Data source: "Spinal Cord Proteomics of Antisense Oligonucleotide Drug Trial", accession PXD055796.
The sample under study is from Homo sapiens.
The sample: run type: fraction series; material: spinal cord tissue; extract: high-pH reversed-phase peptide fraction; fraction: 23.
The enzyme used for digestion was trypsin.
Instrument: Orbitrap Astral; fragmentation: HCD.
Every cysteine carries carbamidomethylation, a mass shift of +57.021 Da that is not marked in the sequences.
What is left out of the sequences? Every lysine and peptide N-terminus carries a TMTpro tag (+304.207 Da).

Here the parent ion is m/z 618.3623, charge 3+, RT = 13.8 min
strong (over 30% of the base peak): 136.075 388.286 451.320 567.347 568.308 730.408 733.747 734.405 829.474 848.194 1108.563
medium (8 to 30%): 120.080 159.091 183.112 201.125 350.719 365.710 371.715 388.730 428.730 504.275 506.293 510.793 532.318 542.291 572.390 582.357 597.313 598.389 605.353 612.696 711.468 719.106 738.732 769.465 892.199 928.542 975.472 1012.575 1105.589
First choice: YVYVVTELMK
ID confidence: 99%
Modifications: only the fixed ones | Chemical formula: C75[13C]14H143N13[15N]4O22S | Calculated monoisotopic mass: 1852.0665 Da | Backbone bonds with an ion: 6 of 9 | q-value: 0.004 | Taxon: Homo sapiens | Measured neutral mass: 1852.065 Da | Stretches of unproven order: Y1-V2, T6-L8
Annotation: 136.075 [Y immonium], 451.320 [y1], 567.347 [b2], 582.357 [y2], 730.408 [b3], 829.474 [b4], 928.542 [b5]